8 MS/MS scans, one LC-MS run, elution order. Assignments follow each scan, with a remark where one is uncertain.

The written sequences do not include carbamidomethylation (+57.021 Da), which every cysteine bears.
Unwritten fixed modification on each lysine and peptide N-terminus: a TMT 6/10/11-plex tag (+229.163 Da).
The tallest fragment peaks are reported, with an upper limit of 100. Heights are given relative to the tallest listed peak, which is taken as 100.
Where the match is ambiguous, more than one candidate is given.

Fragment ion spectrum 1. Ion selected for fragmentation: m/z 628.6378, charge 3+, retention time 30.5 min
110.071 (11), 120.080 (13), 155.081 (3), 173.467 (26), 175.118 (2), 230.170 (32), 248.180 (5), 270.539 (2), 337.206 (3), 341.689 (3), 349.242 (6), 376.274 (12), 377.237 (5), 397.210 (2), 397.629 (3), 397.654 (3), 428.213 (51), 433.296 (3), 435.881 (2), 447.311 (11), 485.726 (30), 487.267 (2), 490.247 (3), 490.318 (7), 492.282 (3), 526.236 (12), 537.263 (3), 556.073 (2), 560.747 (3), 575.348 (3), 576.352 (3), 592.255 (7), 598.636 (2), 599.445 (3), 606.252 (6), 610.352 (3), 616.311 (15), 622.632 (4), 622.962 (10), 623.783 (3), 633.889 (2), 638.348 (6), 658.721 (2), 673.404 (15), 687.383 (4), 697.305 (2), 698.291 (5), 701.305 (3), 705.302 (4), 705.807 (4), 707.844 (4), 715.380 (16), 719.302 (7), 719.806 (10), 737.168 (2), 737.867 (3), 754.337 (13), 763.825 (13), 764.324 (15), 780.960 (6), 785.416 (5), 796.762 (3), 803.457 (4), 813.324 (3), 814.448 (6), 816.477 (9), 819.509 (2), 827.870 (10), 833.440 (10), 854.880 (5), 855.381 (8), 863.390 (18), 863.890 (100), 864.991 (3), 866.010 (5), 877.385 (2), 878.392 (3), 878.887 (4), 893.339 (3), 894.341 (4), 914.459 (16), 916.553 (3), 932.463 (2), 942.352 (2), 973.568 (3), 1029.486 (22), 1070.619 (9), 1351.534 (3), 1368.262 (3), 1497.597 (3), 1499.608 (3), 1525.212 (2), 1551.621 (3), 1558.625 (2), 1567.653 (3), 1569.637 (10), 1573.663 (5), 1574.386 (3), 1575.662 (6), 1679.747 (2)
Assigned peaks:
  376.274 y1 +K
  447.311 y2 +A
  576.352 y3 +E
  673.404 y4 +P
  337.206 y4++
  833.440 y5 +C
  485.726 y6++ +D[+21.9819]
  623.783 y8++ +FE
  754.337 y10++ +NF
  377.237 b1 +F
  638.348 b3 +NF
  785.416 b4 +F
  914.459 b5 +E
  349.242 a1
  610.352 a3
  622.632 p-H2O+++
  622.962 p-NH3+++
  120.080 immonium F
  230.170 whole tag
Proposed peptides:
1. FNFFEDCPEAK, carrying a sodium ion in place of a proton (+21.982 Da) at an undetermined site (90%)

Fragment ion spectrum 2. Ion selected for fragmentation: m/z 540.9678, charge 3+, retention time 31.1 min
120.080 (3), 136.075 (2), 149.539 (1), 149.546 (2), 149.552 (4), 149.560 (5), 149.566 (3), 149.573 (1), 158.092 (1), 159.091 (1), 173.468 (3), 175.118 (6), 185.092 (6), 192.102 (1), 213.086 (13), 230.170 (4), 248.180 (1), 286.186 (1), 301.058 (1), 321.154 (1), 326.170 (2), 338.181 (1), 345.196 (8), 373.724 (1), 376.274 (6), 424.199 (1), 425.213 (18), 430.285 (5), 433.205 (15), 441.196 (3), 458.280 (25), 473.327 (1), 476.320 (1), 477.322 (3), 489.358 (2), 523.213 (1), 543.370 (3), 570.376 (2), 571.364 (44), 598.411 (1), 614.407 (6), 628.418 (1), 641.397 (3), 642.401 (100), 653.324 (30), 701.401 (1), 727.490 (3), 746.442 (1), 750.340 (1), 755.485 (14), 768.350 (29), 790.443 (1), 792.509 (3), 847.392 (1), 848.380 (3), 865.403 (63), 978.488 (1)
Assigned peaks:
  175.118 y1 +R
  338.181 y2 +Y
  425.213 y3 +S
  653.324 y5 +LD
  768.350 y6 +D
  865.403 y7 +P
  433.205 y7++
  978.488 y8 +I
  345.196 b1 +D
  458.280 b2 +I
  571.364 b3 +I
  642.401 b4 +A
  755.485 b5 +I
  158.092 y1-NH3
  321.154 y2-NH3
  523.213 y4-NH3
  750.340 y6-H2O
  847.392 y7-H2O
  848.380 y7-NH3
  424.199 y7-H2O++
  430.285 a2
  543.370 a3
  614.407 a4
  727.490 a5
  185.092 PD-CO internal
  213.086 PD internal
  326.170 IPD internal
  441.196 PDLD internal
  136.075 immonium Y
  230.170 whole tag
Proposed peptides:
1. DIIAIPDLDSYR isolated at M+1 (99%)
Calculated mass: 1618.8769 Da
Intensity explained: 88%
Order taken from the database: L8-D9

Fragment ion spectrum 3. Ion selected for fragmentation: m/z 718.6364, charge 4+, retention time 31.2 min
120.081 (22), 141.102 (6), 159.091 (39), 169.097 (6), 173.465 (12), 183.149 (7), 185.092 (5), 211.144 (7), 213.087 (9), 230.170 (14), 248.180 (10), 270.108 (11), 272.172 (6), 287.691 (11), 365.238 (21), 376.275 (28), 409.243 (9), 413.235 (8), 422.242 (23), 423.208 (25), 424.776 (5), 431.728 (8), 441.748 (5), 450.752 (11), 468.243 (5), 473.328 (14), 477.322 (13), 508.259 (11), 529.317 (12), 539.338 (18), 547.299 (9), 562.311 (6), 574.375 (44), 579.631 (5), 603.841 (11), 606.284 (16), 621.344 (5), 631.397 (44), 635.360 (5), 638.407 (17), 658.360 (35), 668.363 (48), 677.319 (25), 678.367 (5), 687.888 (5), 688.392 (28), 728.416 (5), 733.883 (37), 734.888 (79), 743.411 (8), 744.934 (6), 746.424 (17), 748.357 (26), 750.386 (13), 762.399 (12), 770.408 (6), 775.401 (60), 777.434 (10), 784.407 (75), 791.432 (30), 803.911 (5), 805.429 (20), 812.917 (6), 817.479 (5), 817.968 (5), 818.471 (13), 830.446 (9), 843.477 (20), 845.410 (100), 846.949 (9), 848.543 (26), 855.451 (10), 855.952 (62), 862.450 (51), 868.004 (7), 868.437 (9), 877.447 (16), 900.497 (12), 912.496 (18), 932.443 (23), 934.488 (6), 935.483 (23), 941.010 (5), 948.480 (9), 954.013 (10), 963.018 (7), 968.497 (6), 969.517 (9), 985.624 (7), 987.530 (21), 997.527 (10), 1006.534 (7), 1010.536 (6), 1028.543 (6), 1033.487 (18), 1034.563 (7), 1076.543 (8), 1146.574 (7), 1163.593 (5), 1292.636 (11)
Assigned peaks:
  376.275 y1 +K
  477.322 y2 +T
  574.375 y3 +P
  287.691 y3++
  631.397 y4 +G
  746.424 y5 +D
  843.477 y6 +P
  422.242 y6++
  900.497 y7 +G
  450.752 y7++
  987.530 y8 +S
  817.479 b3 +DKD
  409.243 b3++
  547.299 b5++ +FE
  603.841 b6++ +L
  668.363 b7++ +E
  733.883 b8++ +M
  784.407 b9++ +T
  728.416 y5-H2O
  413.235 y6-H2O++
  441.748 y7-H2O++
  969.517 y8-H2O
  775.401 b9-H2O++
  270.108 GPD internal
  120.081 immonium F
  159.091 immonium W
  230.170 whole tag
Proposed peptides:
1. DKDFELEMTW[+15.9949]ISGPDGPTK isolated at M+2 (80%)
2. DKDFELEM[+15.9949]TWISGPDGPTK isolated at M+2 (10%)
The site of the modification is ambiguous.

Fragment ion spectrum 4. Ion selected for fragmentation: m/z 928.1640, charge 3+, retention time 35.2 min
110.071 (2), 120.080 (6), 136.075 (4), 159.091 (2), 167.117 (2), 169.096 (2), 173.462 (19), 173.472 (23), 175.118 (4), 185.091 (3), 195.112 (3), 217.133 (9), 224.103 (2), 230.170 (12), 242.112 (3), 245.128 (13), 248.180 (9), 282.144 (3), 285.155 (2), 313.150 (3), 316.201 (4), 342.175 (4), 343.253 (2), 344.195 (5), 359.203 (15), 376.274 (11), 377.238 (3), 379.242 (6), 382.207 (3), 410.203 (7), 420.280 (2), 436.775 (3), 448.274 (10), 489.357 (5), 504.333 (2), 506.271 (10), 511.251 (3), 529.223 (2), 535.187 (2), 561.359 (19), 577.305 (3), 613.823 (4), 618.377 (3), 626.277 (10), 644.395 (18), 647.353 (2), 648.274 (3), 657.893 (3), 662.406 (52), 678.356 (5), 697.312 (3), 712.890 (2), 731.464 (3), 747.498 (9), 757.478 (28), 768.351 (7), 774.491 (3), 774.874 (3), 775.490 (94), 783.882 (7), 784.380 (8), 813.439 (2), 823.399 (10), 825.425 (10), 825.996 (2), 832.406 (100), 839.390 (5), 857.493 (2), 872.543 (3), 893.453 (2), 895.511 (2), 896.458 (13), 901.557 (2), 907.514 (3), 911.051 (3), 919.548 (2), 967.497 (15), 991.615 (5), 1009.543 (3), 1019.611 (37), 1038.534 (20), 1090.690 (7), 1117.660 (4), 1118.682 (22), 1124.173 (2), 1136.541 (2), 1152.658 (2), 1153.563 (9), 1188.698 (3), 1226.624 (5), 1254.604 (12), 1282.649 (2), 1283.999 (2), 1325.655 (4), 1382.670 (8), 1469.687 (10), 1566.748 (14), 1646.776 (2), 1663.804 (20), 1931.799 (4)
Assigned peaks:
  175.118 y1 +R
  359.203 y3 +PS
  506.271 y4 +F
  577.305 y5 +A
  678.356 y6 +T
  825.425 y7 +F
  896.458 y8 +A
  967.497 y9 +A
  1038.534 y10 +A
  1153.563 y11 +D
  1254.604 y12 +T
  1325.655 y13 +A
  1382.670 y14 +G
  1469.687 y15 +S
  1566.748 y16 +P
  783.882 y16++
  1663.804 y17 +P
  832.406 y17++
  377.238 b1 +F
  448.274 b2 +A
  561.359 b3 +I
  662.406 b4 +T
  775.490 b5 +I
  872.543 b6 +P
  1019.611 b7 +F
  1118.682 b8 +V
  342.175 y3-NH3
  1136.541 y11-NH3
  774.874 y16-H2O++
  1646.776 y17-NH3
  823.399 y17-H2O++
  644.395 b4-H2O
  757.478 b5-H2O
  420.280 a2
  747.498 a5
  991.615 a7
  1090.690 a8
  167.117 PP-CO internal
  185.091 PS internal
  195.112 PP internal
  217.133 PF-CO internal
  224.103 PSG-H2O internal
  242.112 PSG internal
  245.128 PF internal
  282.144 PPS internal
  313.150 PSGA internal
  344.195 PFV internal
  410.203 PPSGA internal
  511.251 PPSGAT internal
  529.223 PSGATD internal
  120.080 immonium F
  230.170 whole tag
  784.380 y16++ isotope
Proposed peptides:
1. FAITIPFVPPSGATDAAAFTAFPSR isolated at M+1 (99%)
Calculated mass: 2780.4740 Da
Intensity explained: 78%
Order taken from the database: P23-S24

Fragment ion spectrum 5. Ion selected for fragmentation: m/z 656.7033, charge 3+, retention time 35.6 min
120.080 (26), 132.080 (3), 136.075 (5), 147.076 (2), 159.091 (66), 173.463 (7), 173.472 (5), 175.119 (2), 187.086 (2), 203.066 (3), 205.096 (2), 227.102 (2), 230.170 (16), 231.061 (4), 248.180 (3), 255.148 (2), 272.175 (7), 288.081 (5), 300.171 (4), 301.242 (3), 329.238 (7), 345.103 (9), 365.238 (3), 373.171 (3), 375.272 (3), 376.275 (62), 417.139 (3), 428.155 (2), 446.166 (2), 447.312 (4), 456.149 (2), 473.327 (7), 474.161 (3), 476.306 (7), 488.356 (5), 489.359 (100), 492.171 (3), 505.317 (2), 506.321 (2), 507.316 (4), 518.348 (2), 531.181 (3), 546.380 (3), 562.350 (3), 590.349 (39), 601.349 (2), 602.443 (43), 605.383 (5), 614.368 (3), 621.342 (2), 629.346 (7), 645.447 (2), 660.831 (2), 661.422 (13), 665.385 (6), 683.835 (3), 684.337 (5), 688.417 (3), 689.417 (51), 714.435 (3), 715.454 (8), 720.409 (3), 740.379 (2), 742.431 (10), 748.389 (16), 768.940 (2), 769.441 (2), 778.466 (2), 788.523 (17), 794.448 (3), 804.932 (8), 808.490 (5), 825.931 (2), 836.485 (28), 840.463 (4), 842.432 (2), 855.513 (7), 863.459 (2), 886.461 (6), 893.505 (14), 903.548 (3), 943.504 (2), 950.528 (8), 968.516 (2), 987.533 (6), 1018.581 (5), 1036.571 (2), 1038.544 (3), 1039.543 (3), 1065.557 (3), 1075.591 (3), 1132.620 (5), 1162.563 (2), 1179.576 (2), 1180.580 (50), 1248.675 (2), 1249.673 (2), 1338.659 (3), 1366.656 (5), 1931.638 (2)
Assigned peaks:
  376.275 y1 +K
  489.359 y2 +L
  602.443 y3 +L
  788.523 y4 +W
  903.548 y5 +D
  1018.581 y6 +N[+0.9840]
  1075.591 y7 +G
  1132.620 y8 +G
  329.238 b1 +V
  476.306 b2 +F
  590.349 b3 +N
  689.417 b4 +V
  836.485 b5 +F
  893.505 b6 +G
  950.528 b7 +G
  1065.557 b8 +N[+0.9840]
  1180.580 b9 +D
  1366.656 b10 +W
  1162.563 b9-H2O
  301.242 a1
  562.350 a3
  661.422 a4
  808.490 a5
  1338.659 a10
  203.066 N[+0.9840]D-CO internal
  205.096 FG internal
  231.061 N[+0.9840]D internal
  272.175 WL-CO internal
  288.081 GN[+0.9840]D internal
  300.171 WL internal
  345.103 GGN[+0.9840]D internal
  417.139 N[+0.9840]DW internal
  474.161 GN[+0.9840]DW internal
  120.080 immonium F
  159.091 immonium W
  230.170 whole tag
Proposed peptides:
1. VFNVFGGN[+0.9840]DWLLK (99%)
Calculated mass: 1967.0922 Da
Mass error: -2.1 ppm
Intensity explained: 73%
Order taken from the database: none

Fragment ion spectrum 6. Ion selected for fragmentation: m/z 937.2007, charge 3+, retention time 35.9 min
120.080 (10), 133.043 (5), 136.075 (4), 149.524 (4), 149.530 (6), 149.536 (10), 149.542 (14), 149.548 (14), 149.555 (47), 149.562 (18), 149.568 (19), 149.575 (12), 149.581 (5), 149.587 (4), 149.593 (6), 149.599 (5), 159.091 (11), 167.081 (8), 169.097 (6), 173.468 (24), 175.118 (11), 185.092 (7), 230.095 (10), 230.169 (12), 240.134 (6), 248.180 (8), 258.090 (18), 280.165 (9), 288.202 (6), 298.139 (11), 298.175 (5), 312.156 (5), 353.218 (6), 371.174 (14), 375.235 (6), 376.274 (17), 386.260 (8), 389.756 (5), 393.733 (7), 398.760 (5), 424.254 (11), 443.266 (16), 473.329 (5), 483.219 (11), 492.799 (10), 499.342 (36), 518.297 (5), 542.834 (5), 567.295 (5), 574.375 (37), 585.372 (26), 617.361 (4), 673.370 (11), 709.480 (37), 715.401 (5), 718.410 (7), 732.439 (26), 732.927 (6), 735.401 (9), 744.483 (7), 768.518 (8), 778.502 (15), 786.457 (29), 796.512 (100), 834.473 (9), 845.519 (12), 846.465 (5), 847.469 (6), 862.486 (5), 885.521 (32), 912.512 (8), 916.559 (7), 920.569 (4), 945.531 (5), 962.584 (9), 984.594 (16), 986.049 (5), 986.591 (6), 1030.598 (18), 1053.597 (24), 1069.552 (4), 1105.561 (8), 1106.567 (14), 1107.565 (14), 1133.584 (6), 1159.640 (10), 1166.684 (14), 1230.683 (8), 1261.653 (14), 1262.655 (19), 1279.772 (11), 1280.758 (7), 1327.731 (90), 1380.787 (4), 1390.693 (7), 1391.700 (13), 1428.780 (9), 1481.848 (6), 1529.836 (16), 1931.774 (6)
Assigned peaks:
  175.118 y1 +R
  288.202 y2 +L
  375.235 y3 +S
  585.372 y5 +PI
  732.439 y6 +F
  845.519 y7 +I
  916.559 y8 +A
  1030.598 y9 +N
  1159.640 y10 +E
  1230.683 y11 +A
  1327.731 y12 +P
  1428.780 y13 +T
  1529.836 y14 +T
  386.260 b2 +GV
  499.342 b3 +L
  709.480 b5 +PL
  796.512 b6 +S
  1053.597 b8 +PC
  1166.684 b9 +L
  1279.772 b10 +L
  1481.848 b12 +TT
  778.502 b6-H2O
  768.518 a6
  280.165 PLS-H2O internal
  298.139 PAE internal
  298.175 PLS internal
  371.174 PCL internal
  483.219 PAENA internal
  120.080 immonium F
  133.043 immonium C(cam)
  230.169 whole tag
Proposed peptides:
1. GVLPLSPCLLTTPAENAIFPISLR isolated at M+1 (99%)
Calculated mass: 2807.5822 Da
Intensity explained: 45%
Order taken from the database: G1-V2, P4-L5, P7-C8, P20-I21

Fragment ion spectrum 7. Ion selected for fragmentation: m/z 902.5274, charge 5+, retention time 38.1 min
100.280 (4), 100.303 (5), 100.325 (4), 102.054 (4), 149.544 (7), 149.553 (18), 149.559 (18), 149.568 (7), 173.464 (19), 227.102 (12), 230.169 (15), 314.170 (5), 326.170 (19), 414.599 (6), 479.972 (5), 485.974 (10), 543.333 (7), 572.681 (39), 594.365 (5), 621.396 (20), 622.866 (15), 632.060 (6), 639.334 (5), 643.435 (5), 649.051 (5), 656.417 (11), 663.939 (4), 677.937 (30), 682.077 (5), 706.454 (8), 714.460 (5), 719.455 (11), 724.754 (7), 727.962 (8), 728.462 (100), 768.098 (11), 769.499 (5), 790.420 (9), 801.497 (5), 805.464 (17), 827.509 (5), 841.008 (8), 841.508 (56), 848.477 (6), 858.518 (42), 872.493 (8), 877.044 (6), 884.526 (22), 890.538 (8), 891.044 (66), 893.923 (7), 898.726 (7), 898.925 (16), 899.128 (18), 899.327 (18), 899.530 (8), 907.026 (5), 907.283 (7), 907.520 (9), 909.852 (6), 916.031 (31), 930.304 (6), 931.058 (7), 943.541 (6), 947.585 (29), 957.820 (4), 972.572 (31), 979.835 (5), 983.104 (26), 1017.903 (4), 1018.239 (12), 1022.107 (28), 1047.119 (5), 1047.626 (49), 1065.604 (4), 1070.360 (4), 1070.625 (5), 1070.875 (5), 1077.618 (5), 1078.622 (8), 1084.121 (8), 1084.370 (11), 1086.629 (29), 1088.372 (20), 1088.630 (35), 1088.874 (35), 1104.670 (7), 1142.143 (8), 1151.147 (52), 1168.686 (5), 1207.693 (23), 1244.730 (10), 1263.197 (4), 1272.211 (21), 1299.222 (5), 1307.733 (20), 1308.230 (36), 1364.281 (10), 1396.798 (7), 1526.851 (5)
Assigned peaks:
  790.420 y7
  1244.730 y9 +PK
  622.866 y9++
  801.497 y10++ +K
  858.518 y11++ +N
  572.681 y11+++
  916.031 y12++ +D
  972.572 y13++ +L
  1022.107 y14++ +V
  1086.629 y15++ +E
  724.754 y15+++
  1151.147 y16++ +E
  1207.693 y17++ +I
  805.464 y17+++
  1272.211 y18++ +E
  848.477 y18+++
  1307.733 y19++ +A
  1364.281 y20++ +L
  909.852 y20+++
  1526.851 y23++ +PEV
  1018.239 y23+++
  543.333 b3 +ALE
  656.417 b4 +L
  769.499 b5 +L
  884.526 b6 +D
  621.396 b7++ +K
  677.937 b8++ +L
  728.462 b9++ +T
  841.508 b11++ +PE
  891.044 b12++ +V
  947.585 b13++ +L
  983.104 b14++ +A
  1047.626 b15++ +E
  1168.686 b17++ +IE
  1396.798 b21++
  1088.630 b23+++ +NK
  907.026 y12-H2O++
  907.520 y12-NH3++
  1077.618 y15-H2O++
  1142.143 y16-H2O++
  1263.197 y18-H2O++
  1299.222 y19-NH3++
  719.455 b9-H2O++
  898.726 p-H2O^5
  898.925 p-NH3^5
  227.102 PE internal
  314.170 LAE internal
  326.170 PEV internal
  639.334 PEVLAE internal
  102.054 immonium E
  230.169 whole tag
  899.128 p-NH3^5 isotope
  899.327 p-NH3^5 2nd isotope
  899.530 p-NH3^5 3rd isotope
  1308.230 y19++ isotope
Proposed peptides:
1. ALELLDKLTPEVLAEIEEVLDNKPKPVNTFGR isolated at M+1 (99%)
Calculated mass: 4506.6124 Da
Intensity explained: 75%
Order taken from the database: A1-E3, P10-E11, P24-K25, P26-R32

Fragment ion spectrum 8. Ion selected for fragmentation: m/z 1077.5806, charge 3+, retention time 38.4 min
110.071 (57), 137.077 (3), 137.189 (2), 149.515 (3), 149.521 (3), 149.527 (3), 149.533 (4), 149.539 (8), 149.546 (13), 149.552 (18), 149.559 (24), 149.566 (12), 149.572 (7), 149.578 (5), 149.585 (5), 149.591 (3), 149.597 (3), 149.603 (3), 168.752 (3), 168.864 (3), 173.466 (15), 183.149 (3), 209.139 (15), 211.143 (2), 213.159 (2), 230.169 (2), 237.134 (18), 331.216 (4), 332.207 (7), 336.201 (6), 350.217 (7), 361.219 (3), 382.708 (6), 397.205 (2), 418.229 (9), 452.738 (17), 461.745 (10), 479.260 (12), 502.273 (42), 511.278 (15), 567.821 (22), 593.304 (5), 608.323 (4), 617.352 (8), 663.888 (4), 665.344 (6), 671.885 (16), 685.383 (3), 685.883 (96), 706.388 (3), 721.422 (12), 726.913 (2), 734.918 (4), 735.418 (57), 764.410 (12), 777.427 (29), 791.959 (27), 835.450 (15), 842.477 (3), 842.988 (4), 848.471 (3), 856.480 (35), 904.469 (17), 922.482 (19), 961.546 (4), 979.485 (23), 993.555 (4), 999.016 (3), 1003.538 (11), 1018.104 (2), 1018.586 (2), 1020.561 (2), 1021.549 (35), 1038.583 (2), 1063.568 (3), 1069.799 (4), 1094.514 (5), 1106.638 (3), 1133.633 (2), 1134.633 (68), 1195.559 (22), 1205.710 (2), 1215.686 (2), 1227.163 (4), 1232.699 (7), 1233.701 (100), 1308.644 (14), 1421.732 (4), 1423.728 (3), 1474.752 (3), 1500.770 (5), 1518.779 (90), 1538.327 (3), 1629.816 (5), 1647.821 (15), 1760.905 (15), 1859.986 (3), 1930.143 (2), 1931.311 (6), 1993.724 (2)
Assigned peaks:
  361.219 y3 +VSR
  593.304 y5 +MT
  706.388 y6 +I
  777.427 y7 +A
  979.485 y9 +SD
  1094.514 y10 +D
  1195.559 y11 +T
  1308.644 y12 +I
  1421.732 y13 +I
  1518.779 y14 +P
  1647.821 y15 +E
  1760.905 y16 +L
  1859.986 y17 +V
  999.016 y18++ +H
  331.216 b1 +T
  608.323 b3 +NY
  665.344 b4 +G
  764.410 b5 +V
  835.450 b6 +A
  922.482 b7 +S
  1021.549 b8 +V
  1134.633 b9 +L
  1233.701 b10 +V
  685.883 b11++ +H
  735.418 b12++ +V
  791.959 b13++ +L
  856.480 b14++ +E
  961.546 b16++ +PI
  1227.163 b21++
  1500.770 y14-H2O
  1629.816 y15-H2O
  904.469 b7-H2O
  1003.538 b8-H2O
  1215.686 b10-H2O
  993.555 a8
  1106.638 a9
  1205.710 a10
  183.149 PI-CO internal
  209.139 VH-CO internal
  211.143 PI internal
  213.159 VL internal
  237.134 VH internal
  336.201 VHV internal
  350.217 LVH internal
  479.260 HVLE internal
  110.071 immonium H
  230.169 whole tag
Proposed peptides:
1. TNYGVASVLVHVLEPIITDSDAIMTVSR isolated at M+1 (99%)
Calculated mass: 3228.7267 Da
Intensity explained: 71%
Order taken from the database: N2-Y3, S20-D21, M24-T25, V26-R28

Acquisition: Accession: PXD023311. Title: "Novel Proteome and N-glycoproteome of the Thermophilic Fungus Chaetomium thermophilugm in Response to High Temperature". Sample organism: Thermochaetoides thermophila. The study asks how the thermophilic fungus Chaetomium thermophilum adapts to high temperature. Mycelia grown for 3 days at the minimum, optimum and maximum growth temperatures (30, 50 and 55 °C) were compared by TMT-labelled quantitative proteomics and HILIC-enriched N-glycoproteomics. Conditions of this sample: strain: CGMCC 3.17990; material: mycelium; medium: CCM medium; time: 3 days growth; temperature: 30, 50 and 55 °C mixed in one TMT set; fraction: 16. The protease here was trypsin. Fragmentation: HCD; instrument: Q Exactive Plus.